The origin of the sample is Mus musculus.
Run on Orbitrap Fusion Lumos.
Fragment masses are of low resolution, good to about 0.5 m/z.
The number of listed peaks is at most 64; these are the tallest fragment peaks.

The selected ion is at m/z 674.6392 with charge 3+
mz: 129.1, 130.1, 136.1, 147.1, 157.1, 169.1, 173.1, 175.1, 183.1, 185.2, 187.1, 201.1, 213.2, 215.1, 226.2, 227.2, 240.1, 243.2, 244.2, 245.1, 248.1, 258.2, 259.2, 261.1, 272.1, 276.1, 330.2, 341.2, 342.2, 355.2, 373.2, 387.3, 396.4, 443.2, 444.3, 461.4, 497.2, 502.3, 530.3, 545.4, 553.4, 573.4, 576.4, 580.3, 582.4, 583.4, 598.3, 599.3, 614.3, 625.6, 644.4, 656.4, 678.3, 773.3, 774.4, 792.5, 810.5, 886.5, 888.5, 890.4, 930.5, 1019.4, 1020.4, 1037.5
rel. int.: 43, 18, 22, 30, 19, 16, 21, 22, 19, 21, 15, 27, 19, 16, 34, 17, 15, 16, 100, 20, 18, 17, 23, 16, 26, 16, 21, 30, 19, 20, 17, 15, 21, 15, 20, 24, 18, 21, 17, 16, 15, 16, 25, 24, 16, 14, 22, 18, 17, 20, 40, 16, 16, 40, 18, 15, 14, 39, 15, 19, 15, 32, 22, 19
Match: EQTRT[Phospho]PDEVLEAEAEPK
Assignment confidence: moderate
Next best: EQT[Phospho]RTPDEVLEAEAEPK (very low)
Source protein: Eukaryotic translation initiation factor 4 gamma 3 (Eif4g3, Q80XI3); Measured neutral mass: 2020.896 Da
Labelled peaks (best match):
mz,ion
129.1,y(1)-H2O
147.1,y(1)
187.1,y(3)^2
226.2,y(2)-H2O
240.1,b(2)-H2O
244.2,y(2)
258.2,b(2) or b(4)^2
355.2,y(3)-H2O
373.2,y(3)
387.3,y(7)^2
497.2,b(4)-H2O
573.4,y(5)
576.4,b(10)-H3PO4^2
598.3,b(5)-H3PO4
644.4,y(6)
773.3,y(7)
774.4,y(7) isotope
886.5,y(8)
1019.4,b(8)-H2O
1020.4,b(8)-H2O isotope